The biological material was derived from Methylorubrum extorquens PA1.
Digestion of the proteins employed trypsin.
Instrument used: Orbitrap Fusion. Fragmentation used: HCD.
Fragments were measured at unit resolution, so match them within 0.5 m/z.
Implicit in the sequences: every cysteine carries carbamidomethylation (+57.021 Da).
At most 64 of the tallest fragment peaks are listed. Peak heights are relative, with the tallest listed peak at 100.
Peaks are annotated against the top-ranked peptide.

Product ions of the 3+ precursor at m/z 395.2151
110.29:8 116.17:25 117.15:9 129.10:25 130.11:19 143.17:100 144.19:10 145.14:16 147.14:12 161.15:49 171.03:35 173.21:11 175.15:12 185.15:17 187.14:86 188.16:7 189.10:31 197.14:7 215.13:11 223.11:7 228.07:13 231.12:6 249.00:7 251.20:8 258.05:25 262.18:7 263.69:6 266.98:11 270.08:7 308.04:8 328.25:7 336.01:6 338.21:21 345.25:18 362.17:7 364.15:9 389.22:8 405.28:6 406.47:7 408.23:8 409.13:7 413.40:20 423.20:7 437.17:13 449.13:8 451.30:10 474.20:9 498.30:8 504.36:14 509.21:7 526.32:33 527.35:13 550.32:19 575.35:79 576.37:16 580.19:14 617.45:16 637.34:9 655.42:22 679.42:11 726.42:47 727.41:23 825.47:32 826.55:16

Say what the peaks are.
* 147.14 = y1
* 389.22 = y3
* 526.32 = y4
* 263.69 = y4++
* 655.42 = y5
* 328.25 = y5++
* 726.42 = y6
* 825.47 = y7
* 413.40 = y7++
* 498.30 = y9++
* 189.10 = b2
* 129.10 = y1-H2O
* 509.21 = y4-NH3
* 637.34 = y5-H2O
* 228.07 = b3-H2O
* 161.15 = a2
* 527.35 = y4 M+1
* 727.41 = y6 M+1
* 826.55 = y7 M+1

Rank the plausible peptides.
TSGIVAEHLEK (prob. 99%)